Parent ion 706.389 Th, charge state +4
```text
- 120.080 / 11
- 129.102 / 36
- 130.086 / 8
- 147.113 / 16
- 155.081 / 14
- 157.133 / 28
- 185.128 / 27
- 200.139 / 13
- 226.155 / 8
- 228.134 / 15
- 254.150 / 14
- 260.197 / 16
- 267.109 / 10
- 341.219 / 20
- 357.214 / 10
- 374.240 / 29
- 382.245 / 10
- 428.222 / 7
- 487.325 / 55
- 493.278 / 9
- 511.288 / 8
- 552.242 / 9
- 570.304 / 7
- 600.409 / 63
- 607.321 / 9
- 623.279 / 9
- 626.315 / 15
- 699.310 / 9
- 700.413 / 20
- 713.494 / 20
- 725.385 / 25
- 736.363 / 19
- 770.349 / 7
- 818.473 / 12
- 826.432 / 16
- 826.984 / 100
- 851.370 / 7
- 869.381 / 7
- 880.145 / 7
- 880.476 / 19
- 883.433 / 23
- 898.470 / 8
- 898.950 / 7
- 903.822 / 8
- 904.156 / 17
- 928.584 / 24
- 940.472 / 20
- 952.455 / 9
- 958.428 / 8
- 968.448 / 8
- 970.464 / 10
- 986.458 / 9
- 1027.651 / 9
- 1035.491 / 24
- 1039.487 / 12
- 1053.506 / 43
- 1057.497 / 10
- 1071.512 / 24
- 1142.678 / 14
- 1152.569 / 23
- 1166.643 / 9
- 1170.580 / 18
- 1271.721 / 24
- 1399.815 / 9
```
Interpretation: IAGVEHEFSTVPGVKEDVTNIILNLK
How sure: near certain
Mods: none
Elemental formula: C127H208N32O40
Theoretical neutral mass: 2821.5226 Da
Intensity explained: 79%
Species: Prevotella intermedia
Neutral mass: 2821.527 Da
Stretches of unproven order: G3-V4, E5-H6, P12-V14, T19-N20
Peaks accounted for: y15(2+) at 826.984; y5 at 600.409; y4 at 487.325; b10-18 at 1053.506; y1-18 at 129.102; y3 at 374.240; a2 at 157.133; b2 at 185.128; b10 at 1071.512; y8 at 928.584; y11 at 1271.721; b8 at 883.433; b11-18 at 1152.569; b4 at 341.219; y6 at 713.494; y12(2+) at 700.413; b7 at 736.363; y24(3+) 13C at 880.476; b11 at 1170.580; y25(3+) 13C at 904.156; y1 at 147.113; y2 at 260.197; NI internal at 228.134; PGVKED internal at 626.315; y10 at 1142.678; PG internal at 155.081; VPG internal at 254.150; NI-28 internal at 200.139; y15-17(2+) at 818.473; imm(F) at 120.080; EH internal at 267.109; b9 at 970.464; y3-17 at 357.214; PGVK internal at 382.245; y12 at 1399.815; b9-18 at 952.455; y9 at 1027.651; b6 at 607.321; y25(3+) at 903.822; y1-17 at 130.086; PGVKE internal at 511.288; y24(3+) at 880.145

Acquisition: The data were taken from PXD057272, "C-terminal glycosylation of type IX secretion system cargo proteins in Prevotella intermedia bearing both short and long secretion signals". Sample: Prevotella intermedia ATCC 25611 = DSM 20706. Recorded for this sample: strain: ATCC 25611; medium: brain-heart infusion and tryptic soy broth with hemin, vitamin K and cysteine; time: 24 h growth. Protease used: trypsin. Source instrument: Orbitrap Fusion Lumos.